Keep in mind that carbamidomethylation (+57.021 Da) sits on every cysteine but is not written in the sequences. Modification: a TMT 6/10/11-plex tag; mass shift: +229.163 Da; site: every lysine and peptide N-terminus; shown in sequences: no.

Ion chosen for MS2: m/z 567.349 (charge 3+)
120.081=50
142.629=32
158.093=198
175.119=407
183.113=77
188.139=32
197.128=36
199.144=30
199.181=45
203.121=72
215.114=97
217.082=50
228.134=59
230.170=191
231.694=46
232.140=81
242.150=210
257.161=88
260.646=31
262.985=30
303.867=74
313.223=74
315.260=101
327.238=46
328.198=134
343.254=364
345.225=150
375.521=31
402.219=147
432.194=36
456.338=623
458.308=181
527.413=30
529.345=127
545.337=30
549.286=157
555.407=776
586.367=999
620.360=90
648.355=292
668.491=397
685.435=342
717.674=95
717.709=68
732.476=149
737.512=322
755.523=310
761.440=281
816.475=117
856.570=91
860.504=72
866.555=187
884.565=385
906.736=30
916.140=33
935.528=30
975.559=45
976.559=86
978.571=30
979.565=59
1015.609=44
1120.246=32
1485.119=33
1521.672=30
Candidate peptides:
  ILVLSEMVGAIIGR (confidence 99%)
Modifications: only the fixed ones | Chemical formula: C74[13C]4H139N18[15N]O20S | Monoisotopic mass: 1699.0269 Da | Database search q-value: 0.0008 | Order taken from the database: none
Peak assignments:
120.081=50 [unknown]
142.629=32 [unknown]
158.093=198 [y1-NH3]
175.119=407 [y1]
183.113=77 [unknown]
188.139=32 [unknown]
197.128=36 [unknown]
199.144=30 [unknown]
199.181=45 [unknown]
203.121=72 [unknown]
215.114=97 [y2-NH3]
217.082=50 [internal SE]
228.134=59 [internal VGA]
230.170=191 [whole tag]
231.694=46 [unknown]
232.140=81 [y2]
242.150=210 [internal GAI]
257.161=88 [unknown]
260.646=31 [unknown]
262.985=30 [unknown]
303.867=74 [unknown]
313.223=74 [unknown]
315.260=101 [a1]
327.238=46 [unknown]
328.198=134 [y3-NH3]
343.254=364 [b1]
345.225=150 [y3]
375.521=31 [unknown]
402.219=147 [unknown]
432.194=36 [unknown]
456.338=623 [b2]
458.308=181 [y4]
527.413=30 [a3]
529.345=127 [y5]
545.337=30 [unknown]
549.286=157 [unknown]
555.407=776 [b3]
586.367=999 [y6]
620.360=90 [unknown]
648.355=292 [unknown]
668.491=397 [b4]
685.435=342 [y7]
717.674=95 [unknown]
717.709=68 [unknown]
732.476=149 [unknown]
737.512=322 [b5-H2O]
755.523=310 [b5]
761.440=281 [unknown]
816.475=117 [y8]
856.570=91 [a6]
860.504=72 [unknown]
866.555=187 [b6-H2O]
884.565=385 [b6]
906.736=30 [unknown]
916.140=33 [unknown]
935.528=30 [unknown]
975.559=45 [unknown]
976.559=86 [unknown]
978.571=30 [unknown]
979.565=59 [unknown]
1015.609=44 [b7]
1120.246=32 [unknown]
1485.119=33 [unknown]
1521.672=30 [unknown]

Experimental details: Digestion enzyme: trypsin. Instrument: Q Exactive HF. Fragments with a clear isotope pattern were recalculated as singly charged ions.